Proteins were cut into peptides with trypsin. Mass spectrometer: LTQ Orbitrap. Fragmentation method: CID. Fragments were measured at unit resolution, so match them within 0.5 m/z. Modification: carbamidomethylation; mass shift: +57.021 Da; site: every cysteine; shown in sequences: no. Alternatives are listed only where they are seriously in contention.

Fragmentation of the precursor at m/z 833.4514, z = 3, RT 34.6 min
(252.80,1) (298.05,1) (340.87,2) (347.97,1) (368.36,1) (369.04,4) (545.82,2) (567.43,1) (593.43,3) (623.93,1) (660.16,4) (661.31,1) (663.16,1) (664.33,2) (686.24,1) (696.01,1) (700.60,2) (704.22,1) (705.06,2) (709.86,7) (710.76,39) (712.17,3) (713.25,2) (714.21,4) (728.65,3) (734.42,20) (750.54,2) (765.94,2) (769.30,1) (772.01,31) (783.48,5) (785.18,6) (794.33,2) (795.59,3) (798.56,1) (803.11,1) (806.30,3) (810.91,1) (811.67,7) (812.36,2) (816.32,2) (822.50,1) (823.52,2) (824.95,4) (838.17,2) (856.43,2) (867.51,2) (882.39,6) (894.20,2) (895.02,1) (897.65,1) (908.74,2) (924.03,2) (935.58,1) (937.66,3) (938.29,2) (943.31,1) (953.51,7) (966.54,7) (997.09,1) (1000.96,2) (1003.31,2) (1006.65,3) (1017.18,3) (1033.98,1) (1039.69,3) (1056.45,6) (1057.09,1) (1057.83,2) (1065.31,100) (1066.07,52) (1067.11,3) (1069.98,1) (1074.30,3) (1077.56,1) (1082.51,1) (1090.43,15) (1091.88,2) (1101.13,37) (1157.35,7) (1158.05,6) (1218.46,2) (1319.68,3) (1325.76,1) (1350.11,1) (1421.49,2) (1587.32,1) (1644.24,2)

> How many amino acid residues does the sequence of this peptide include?
24 residues.

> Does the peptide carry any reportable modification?
Modifications to report: none.

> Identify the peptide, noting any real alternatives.
LAIAPTGSISYVNETSASLHPITR, probability 99%

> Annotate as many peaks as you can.
y20++ (1065.31), y20+++ (710.76), y21++ (1101.13), y22+++ (772.01), y21+++ (734.42), y22++ (1157.35), y18++ (966.54), b4 (369.04), b11 (1074.30), y19++ (1017.18), y21-H2O++ (1091.88), y7 (823.52)

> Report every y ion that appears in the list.
y7, y18, y19, y20, y21 and y22.

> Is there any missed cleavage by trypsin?
No missed cleavages.

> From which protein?
Ribonucleoside-diphosphate reductase (C8U37_12321, A0A2T5IBP2), residues 580 to 603.

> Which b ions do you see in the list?
b4 and b11.